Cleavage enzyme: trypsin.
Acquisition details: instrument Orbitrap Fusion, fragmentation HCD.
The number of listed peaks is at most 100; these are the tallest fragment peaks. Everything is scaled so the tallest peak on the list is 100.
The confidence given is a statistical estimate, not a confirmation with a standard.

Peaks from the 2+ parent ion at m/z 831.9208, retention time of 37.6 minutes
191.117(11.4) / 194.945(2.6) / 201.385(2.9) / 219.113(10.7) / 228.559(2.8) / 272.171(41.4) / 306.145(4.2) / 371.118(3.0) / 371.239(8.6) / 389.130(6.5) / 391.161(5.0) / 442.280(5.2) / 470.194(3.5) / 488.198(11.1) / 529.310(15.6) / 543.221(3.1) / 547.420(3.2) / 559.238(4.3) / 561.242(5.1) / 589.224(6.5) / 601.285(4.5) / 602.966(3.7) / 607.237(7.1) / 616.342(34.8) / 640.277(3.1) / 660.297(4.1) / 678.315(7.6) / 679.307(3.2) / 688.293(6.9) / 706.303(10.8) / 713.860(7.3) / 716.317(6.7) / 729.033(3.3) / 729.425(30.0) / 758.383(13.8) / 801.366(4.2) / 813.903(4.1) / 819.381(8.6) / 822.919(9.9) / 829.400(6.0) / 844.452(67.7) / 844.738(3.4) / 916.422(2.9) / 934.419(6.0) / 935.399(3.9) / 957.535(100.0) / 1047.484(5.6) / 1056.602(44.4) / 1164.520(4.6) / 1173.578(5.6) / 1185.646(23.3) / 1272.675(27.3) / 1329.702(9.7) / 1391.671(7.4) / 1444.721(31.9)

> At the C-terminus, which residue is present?
Arginine, i.e. R.

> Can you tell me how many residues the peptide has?
16 residues long.

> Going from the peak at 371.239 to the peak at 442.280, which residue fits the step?
They sit 71.041 apart, and that matches alanine (A) (residue mass 71.037).

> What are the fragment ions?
{"a2": 191.117, "b2": 219.113, "y2": 272.171, "a3": 306.145, "y3": 371.239, "internal N[+0.9840]GSE": 389.130, "b4": 391.161, "y4": 442.280, "y5": 529.310, "b6-H2O": 589.224, "b6": 607.237, "y6": 616.342, "b7-H2O": 688.293, "b7": 706.303, "y14-H2O²⁺": 713.860, "y7": 729.425, "y15²⁺": 758.383, "b8": 819.381, "p-H2O²⁺": 822.919, "y8": 844.452, "b9": 934.419, "y9": 957.535, "y10": 1056.602, "y11": 1185.646, "y12": 1272.675, "y13": 1329.702, "b14": 1391.671, "y14": 1444.721}

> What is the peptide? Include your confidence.
FAN[+0.9840]GSEVLDLSSAVPR
Conf.: very strong, 99%
Other contenders: none found

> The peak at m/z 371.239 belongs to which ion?
The identity of the m/z 371.239 peak is y3: the last 3 residues (VPR), charge 1+.

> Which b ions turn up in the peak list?
b2, b4, b6, b7, b8, b9 and b14.